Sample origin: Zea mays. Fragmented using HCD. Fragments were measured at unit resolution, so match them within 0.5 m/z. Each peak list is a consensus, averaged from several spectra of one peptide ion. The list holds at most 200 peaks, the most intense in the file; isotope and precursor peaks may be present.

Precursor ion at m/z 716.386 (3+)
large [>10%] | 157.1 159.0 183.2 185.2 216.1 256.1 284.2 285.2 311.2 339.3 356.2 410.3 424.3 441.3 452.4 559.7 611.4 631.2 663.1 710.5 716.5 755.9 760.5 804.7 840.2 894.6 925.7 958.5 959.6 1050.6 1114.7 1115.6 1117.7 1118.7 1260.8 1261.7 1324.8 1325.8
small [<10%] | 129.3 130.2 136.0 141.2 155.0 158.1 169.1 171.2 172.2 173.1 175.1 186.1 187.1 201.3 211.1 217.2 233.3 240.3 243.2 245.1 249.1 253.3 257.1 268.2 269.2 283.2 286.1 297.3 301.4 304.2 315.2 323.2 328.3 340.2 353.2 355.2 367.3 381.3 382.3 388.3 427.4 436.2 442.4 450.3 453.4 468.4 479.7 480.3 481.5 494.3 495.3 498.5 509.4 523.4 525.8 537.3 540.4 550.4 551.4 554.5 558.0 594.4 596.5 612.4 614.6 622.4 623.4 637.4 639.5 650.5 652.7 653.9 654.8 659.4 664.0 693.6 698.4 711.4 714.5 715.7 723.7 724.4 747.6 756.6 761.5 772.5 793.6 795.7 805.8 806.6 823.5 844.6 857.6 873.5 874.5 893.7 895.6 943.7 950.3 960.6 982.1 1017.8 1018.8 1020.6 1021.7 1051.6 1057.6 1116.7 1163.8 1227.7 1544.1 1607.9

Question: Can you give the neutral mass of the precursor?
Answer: Mass (neutral) 2146.136 Da, computed as (m/z − 1.00728) × 3.

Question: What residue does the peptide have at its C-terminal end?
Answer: R, that is, arginine.

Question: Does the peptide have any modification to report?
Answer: Yes. Modification list: oxidation on M14.

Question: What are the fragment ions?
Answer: 157.1 -> a2 or y1-H2O, 159.0 -> imm W, 175.1 -> y1, 185.2 -> b2, 304.2 -> y2, 355.2 -> b4, 410.3 -> y11^3, 424.3 -> y3-NH3, 441.3 -> y3, 442.4 -> y3 iso1, 452.4 -> b5-NH3, 453.4 -> b5-NH3 iso1, 523.4 -> b6-NH3, 540.4 -> b6, 554.5 -> y4, 558.0 -> y10^2, 611.4 -> y5, 612.4 -> y5 iso1, 614.6 -> y11^2, 663.1 -> y12^2, 710.5 -> y6, 711.4 -> y6 iso1, 755.9 -> y13^2, 804.7 -> y14^2, 823.5 -> b8, 840.2 -> y15^2, 857.6 -> y7, 925.7 -> y17^2, 958.5 -> y8, 959.6 -> y8 iso1, 982.1 -> y18^2, 1017.8 -> y19^2, 1057.6 -> y9, 1114.7 -> y10, 1115.6 -> y10 iso1, 1227.7 -> y11, 1324.8 -> y12, 1325.8 -> y12 iso1, 1607.9 -> y14

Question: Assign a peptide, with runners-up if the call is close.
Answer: LAIGNAPWPIGVTM[+15.9949]VGIHER (prob. 0.99)

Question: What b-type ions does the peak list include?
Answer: b2, b4, b6 and b8.

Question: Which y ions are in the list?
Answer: y1, y2, y3, y4, y5, y6, y7, y8, y9, y10, y11, y12, y13, y14, y15, y17, y18 and y19.

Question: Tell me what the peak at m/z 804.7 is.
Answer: It is y14^2 at m/z 804.7: the last 14 residues (PWPIGVTMVGIHER), charge 2+.